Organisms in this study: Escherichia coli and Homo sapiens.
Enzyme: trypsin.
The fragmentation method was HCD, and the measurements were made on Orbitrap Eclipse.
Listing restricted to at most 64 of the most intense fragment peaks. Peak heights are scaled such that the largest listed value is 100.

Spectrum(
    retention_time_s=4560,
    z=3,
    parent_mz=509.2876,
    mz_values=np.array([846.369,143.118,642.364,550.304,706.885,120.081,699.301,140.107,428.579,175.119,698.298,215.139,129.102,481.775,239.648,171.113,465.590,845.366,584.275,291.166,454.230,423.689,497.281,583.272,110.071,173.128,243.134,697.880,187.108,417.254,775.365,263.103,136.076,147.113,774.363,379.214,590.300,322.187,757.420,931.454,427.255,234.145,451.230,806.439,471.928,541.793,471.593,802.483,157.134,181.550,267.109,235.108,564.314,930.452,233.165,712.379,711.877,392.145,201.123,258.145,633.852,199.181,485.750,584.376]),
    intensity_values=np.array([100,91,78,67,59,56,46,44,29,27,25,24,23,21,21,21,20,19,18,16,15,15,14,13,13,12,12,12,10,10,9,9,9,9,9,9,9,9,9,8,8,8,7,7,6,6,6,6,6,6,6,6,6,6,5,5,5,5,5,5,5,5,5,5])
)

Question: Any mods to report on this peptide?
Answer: Yes, the following: propionylation on K3.

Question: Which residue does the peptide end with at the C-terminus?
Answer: Arginine, written R.

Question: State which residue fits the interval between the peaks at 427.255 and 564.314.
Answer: A residue mass of 137.059, that of histidine (H), matches the observed gap of 137.059.

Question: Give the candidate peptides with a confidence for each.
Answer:
- LEK(+56.03)HELIEFRR: 0.90

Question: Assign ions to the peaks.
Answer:
110.071: imm. H
120.081: imm. F
175.119: y(1)
215.139: a(2)
239.648: y(3)^2
243.134: b(2)
417.254: y(6)^2
427.255: b(3)
428.579: y(9)^3
451.230: internal EK(+56.03)H
471.593: y(10)^3
471.928: y(10)^3+i
481.775: y(7)^2
541.793: y(8)-17^2
550.304: y(8)^2
564.314: b(4)
590.300: y(4)-17
633.852: y(9)-17^2
642.364: y(9)^2
697.880: y(10)-18^2
706.885: y(10)^2
806.439: b(6)